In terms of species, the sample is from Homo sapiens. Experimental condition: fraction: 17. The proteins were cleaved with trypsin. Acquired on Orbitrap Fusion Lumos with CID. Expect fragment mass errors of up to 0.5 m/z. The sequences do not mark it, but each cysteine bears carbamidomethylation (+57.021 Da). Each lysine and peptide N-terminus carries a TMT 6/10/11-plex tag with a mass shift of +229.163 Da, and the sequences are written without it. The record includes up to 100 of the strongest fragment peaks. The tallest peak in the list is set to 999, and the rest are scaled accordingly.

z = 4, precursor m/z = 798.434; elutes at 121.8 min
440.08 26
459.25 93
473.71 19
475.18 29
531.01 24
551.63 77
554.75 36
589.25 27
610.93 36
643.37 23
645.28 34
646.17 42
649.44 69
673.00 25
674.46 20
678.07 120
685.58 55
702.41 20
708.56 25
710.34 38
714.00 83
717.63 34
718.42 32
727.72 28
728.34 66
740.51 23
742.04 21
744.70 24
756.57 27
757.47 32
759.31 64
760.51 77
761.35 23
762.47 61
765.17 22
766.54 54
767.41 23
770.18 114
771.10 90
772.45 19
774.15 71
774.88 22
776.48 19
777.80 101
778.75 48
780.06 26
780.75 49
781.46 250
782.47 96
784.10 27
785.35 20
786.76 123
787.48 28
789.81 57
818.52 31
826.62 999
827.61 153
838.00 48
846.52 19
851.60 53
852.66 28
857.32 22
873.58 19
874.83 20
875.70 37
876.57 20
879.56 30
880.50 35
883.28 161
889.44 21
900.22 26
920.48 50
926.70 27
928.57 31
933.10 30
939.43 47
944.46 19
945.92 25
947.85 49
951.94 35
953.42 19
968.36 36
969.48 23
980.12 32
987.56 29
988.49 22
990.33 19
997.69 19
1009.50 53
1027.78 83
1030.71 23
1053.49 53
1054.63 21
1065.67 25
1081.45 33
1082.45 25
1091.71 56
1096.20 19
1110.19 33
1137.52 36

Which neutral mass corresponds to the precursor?
A neutral mass of 3189.707 Da follows from (m/z − 1.00728) × 4.

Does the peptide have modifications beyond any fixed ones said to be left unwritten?
Modifications to report: none.

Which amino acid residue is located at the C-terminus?
Lysine (K)

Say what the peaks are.
1030.71,y7
678.07,y10^2
777.80,y12^2
826.62,y13^2
883.28,y14^2
1027.78,y16^2
459.25,b2
781.46,b5
1009.50,b7
714.00,b10^2
782.47,b5 iso1

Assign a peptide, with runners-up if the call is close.
QTPPQPMQCELPTVPVQIGSHFLK
Confidence: high

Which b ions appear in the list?
b2, b5, b7 and b10.

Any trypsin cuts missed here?
Count: 0.